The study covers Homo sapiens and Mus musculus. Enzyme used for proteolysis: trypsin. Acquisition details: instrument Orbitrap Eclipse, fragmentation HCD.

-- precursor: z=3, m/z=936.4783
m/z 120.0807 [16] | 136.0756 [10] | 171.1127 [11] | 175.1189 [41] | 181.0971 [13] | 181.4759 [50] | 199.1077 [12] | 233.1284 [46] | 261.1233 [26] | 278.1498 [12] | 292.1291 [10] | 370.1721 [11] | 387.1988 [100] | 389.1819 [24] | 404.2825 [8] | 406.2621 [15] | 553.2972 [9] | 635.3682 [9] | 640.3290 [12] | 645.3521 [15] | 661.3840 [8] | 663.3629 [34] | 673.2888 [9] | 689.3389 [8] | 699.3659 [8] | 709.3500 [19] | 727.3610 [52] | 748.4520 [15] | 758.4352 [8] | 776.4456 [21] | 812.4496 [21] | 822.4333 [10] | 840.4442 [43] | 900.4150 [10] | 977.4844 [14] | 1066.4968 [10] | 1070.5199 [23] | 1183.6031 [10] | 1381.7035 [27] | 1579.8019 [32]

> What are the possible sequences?
  [TMTpro]-TM[Oxidation]SSIPYQPTPTLGLNLGNDPDR (confidence 0.99)

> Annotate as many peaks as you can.
* 175.1189 = y1 +R
* 387.1988 = y3 +PD
* 673.2888 = y6 +GND
* 900.4150 = y8 +NL
* 1070.5199 = y10 +GL
* 1183.6031 = y11 +L
* 1381.7035 = y13 +PT
* 1579.8019 = y15 +PT
* 406.2621 = b1 +[TMTpro]-T
* 553.2972 = b2 +M[Oxidation]
* 640.3290 = b3 +S
* 727.3610 = b4 +S
* 840.4442 = b5 +I
* 370.1721 = y3-NH3
* 663.3629 = b4-CH4SO
* 709.3500 = b4-H2O
* 776.4456 = b5-CH4SO
* 822.4333 = b5-H2O
* 699.3659 = a4
* 812.4496 = a5
* 171.1127 = internal-LG
* 181.0971 = internal-PT-H2O
* 199.1077 = internal-PT
* 233.1284 = internal-PY-CO
* 261.1233 = internal-PY
* 292.1291 = internal-YQ
* 389.1819 = internal-PYQ
* 136.0756 = Imm-Y
Probable second peptide in the scan: [TMTpro]-VGAEGDSGFVSSEDVFETGPAMASR, charge 3, m/z 936.11; its peaks: b4 661.3840, y7 689.3389, b8 977.4844, y10 1066.4968